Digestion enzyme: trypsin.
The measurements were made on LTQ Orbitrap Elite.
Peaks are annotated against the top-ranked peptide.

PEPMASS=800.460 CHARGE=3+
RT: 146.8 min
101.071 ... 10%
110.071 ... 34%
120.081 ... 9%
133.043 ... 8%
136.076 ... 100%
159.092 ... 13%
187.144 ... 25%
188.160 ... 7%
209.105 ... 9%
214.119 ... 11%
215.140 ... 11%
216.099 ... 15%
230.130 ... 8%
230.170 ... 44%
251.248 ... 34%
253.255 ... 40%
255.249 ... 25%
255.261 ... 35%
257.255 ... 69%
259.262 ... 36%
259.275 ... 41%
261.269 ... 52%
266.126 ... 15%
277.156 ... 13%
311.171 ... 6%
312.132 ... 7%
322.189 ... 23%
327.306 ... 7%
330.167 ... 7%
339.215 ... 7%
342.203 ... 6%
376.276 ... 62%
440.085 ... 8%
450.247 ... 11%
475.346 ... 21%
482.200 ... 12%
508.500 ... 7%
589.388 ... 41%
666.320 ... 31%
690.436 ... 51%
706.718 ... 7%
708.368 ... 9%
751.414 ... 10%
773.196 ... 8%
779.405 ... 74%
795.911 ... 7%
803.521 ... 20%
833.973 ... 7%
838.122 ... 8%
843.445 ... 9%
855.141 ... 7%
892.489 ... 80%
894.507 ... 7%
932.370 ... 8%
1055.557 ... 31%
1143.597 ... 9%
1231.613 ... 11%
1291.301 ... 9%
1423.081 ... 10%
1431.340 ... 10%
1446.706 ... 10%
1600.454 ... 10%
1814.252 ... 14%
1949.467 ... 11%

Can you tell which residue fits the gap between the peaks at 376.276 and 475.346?
The residue mass of valine (V) is 99.068, which matches the gap of 99.070.

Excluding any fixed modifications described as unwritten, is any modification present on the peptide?
Yes, it carries a TMT 6/10/11-plex tag on K19.

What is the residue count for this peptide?
Residue count: 19.

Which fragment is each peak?
ion	m/z
y1 +K[TMT6plex]	376.276
y2 +V	475.346
y3 +N	589.388
y4 +T	690.436
y5 +L	803.521
b3 +LAH	322.189
b4 +Q	450.247
b6 +TD	666.320
b7 +L	779.405
b8 +L	892.489
b9 +Y	1055.557
a7	751.414
internal LT-CO	187.144
internal AH	209.105
internal VN	214.119
internal LT	215.140
internal NT	216.099
internal HQ	266.126
internal LY	277.156
internal TDL	330.167
internal DLL	342.203
internal HQTD	482.200
Imm-Q	101.071
Imm-H	110.071
Imm-Y	136.076
tag ion	230.170

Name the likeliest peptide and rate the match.
1. LAHQTDLLYLVNTNLTNVK[TMT6plex] [99%]

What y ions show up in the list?
y1, y2, y3, y4 and y5.

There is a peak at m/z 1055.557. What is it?
The ion at m/z 1055.557 is b9, corresponding to the first 9 residues (LAHQTDLLY), charge 1+.